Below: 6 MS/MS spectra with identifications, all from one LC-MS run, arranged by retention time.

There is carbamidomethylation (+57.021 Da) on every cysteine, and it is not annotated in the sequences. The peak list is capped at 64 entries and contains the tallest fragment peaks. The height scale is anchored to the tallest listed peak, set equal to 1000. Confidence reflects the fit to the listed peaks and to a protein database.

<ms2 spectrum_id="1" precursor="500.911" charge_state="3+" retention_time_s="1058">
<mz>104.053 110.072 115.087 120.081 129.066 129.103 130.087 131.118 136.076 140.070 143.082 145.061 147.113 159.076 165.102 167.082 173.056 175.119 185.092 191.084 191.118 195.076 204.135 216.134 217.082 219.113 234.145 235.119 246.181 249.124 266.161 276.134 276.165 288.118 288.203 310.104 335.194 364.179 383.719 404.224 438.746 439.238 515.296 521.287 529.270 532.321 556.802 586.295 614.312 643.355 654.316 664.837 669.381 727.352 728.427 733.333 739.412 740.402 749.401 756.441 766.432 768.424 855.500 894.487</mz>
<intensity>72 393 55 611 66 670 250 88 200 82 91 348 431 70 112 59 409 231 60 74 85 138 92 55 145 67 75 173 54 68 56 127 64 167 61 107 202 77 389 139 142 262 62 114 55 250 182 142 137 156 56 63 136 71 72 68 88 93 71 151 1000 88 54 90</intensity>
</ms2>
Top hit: (carb)-ETDAFQPHKQTR
Confidence in the match: 0.99
Fragment annotation:
mz,ion
110.07,imm H
120.08,imm F
145.06,a1
173.06,b1
175.12,y1
191.12,int(AF-CO)
217.08,int(TD)
219.11,int(AF)
235.12,int(PH)
266.16,int(HK)
276.13,int(FQ)
276.17,y2
288.12,int(TDA)
335.19,y5^2
383.72,y6^2
404.22,y3
438.75,y7-H2O^2
439.24,y7-NH3^2
515.30,y4-NH3
521.29,y8^2
532.32,y4
556.80,y9^2
614.31,y10^2
664.84,y11^2
669.38,y5
749.40,y6-NH3
766.43,y6
894.49,y7

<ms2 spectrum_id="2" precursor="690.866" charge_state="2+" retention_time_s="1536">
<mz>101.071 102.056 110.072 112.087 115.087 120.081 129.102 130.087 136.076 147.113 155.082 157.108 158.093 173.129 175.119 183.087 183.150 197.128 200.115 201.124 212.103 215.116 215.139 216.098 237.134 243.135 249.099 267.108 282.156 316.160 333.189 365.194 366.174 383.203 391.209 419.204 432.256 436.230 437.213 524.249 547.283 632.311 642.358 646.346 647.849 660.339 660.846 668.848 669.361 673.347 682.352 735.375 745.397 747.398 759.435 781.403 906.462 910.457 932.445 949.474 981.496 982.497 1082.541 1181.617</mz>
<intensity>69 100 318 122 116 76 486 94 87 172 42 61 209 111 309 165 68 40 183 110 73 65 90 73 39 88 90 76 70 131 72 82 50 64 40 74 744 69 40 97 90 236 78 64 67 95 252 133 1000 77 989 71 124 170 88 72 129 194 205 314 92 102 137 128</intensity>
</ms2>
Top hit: (carb)-RVTAYTVDVTGR
Confidence in the match: 0.99
Fragment annotation:
mz,ion
112.09,imm R-NH3
136.08,imm Y
157.11,y1-H2O
158.09,y1-NH3
173.13,int(VT-CO)
175.12,y1
200.12,b1
201.12,int(VT)
215.12,y2-NH3
282.16,b2-NH3
316.16,y3-NH3
333.19,y3
365.19,y7-H2O^2
383.20,b3-NH3
432.26,y4
547.28,y5
646.35,y6
682.35,precursor-NH3^2
735.38,b6
747.40,y7
910.46,y8
932.45,b8-NH3
949.47,b8
981.50,y9
982.50,y9 13C
1082.54,y10
1181.62,y11

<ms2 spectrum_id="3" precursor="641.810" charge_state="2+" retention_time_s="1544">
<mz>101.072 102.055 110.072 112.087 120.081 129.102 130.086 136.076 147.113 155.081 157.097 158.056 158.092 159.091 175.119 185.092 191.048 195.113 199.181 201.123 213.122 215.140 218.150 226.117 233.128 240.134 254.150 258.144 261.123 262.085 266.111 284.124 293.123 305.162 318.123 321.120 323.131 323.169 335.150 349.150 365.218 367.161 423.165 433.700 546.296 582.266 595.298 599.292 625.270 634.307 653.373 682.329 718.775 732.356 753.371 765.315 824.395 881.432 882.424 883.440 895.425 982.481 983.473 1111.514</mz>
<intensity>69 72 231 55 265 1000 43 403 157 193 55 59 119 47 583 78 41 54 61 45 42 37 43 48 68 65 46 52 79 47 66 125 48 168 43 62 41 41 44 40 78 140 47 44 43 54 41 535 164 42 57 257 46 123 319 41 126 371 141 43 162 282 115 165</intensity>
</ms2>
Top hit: (carb)-KETGAASFLCR
Confidence in the match: 0.90
Fragment annotation:
mz,ion
102.06,imm E
112.09,imm R-NH3
120.08,imm F
158.09,y1-NH3
175.12,y1
284.12,b2-NH3
318.12,y2-NH3
335.15,y2
595.30,y4
682.33,y5
753.37,y6
824.40,y7
881.43,y8
982.48,y9
1111.51,y10

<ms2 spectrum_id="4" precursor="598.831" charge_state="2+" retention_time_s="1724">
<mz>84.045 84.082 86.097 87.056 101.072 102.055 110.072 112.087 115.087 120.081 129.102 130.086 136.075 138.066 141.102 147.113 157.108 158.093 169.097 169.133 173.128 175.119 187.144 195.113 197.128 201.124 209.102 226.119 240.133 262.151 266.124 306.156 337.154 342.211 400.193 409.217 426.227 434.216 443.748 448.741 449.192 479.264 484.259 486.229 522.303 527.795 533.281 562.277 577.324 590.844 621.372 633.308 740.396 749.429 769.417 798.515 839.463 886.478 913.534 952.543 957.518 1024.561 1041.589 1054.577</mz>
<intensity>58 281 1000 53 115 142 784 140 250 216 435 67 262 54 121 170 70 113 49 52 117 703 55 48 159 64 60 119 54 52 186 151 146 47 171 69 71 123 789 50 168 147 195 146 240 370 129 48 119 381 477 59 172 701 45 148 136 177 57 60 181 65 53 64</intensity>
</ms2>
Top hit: (carb)-VPAHQVLFSR
Confidence in the match: 0.99
Fragment annotation:
mz,ion
84.05,imm Q-NH3
86.10,imm L/I
101.07,imm Q
110.07,imm H
112.09,imm R-NH3
115.09,a1
120.08,imm F
141.10,int(PA-CO)
157.11,y1-H2O
158.09,y1-NH3
169.10,int(PA)
175.12,y1
209.10,int(AH)
240.13,b2
262.15,y2
266.12,int(HQ)
306.16,int(PAH)
409.22,y3
434.22,int(PAHQ)
443.75,y7^2
479.26,y8^2
522.30,y4
527.80,y9^2
533.28,int(PAHQV)
621.37,y5
749.43,y6
886.48,y7
957.52,y8
1054.58,y9

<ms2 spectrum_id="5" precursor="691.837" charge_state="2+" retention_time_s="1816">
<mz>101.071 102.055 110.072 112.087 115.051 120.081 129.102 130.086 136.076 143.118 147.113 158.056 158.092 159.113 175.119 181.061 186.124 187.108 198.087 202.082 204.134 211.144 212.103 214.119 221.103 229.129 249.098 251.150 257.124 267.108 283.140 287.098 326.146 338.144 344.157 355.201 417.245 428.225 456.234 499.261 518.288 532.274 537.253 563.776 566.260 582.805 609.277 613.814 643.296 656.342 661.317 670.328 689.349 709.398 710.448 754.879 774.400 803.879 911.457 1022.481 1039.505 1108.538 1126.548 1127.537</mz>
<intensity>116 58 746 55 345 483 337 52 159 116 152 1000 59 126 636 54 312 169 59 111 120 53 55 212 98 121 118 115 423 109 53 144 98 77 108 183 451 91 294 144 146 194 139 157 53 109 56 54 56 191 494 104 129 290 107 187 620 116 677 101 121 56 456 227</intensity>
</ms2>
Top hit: (carb)-NVSQHLEDLER
Confidence in the match: 0.99
Fragment annotation:
mz,ion
101.07,imm Q
102.06,imm E
110.07,imm H
112.09,imm R-NH3
158.06,b1
158.09,y1-NH3
159.11,int(VS-CO)
175.12,y1
187.11,int(VS)
229.13,a2
251.15,int(HL)
257.12,b2
326.15,b3-H2O
344.16,b3
417.25,y3
456.23,y7^2
532.27,y4
563.78,y9^2
609.28,b5
643.30,y5-H2O
661.32,y5
774.40,y6
911.46,y7
1022.48,y8-NH3
1039.51,y8
1108.54,y9-H2O
1126.55,y9

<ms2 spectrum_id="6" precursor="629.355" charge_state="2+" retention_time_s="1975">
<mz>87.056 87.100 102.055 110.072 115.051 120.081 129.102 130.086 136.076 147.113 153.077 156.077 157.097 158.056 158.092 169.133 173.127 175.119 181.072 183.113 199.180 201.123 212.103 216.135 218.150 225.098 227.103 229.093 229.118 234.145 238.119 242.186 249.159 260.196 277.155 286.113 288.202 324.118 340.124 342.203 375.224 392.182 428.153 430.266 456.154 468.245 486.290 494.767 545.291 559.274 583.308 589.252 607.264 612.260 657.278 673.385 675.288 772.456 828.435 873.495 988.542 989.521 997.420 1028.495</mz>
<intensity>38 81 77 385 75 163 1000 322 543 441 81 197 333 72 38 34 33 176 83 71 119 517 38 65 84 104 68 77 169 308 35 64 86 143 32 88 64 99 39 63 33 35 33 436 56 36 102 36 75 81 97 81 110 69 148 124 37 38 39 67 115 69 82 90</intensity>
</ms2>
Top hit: (carb)-LIDTVKDPVSK
Confidence in the match: 0.99
Fragment annotation:
mz,ion
129.10,a1
130.09,y1-NH3
147.11,y1
157.10,b1
173.13,int(TV-CO)
183.11,int(TV-H2O)
201.12,int(TV)
216.14,y2-H2O
229.12,int(ID)
234.15,y2
242.19,a2
430.27,y4
468.25,b4-H2O
494.77,y9^2
545.29,y5
673.39,y6
772.46,y7
828.44,b7
873.50,y8
988.54,y9

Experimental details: Species of origin: Homo sapiens. Sample details: material: lung tissue; clinical group: adjacent non-tumor lung; method: label-free LC-MS/MS, Q Exactive, basic reversed-phase fractionation; fraction: bRPLC fraction 02. Cleavage enzyme: trypsin. MS/MS fragmentation: HCD.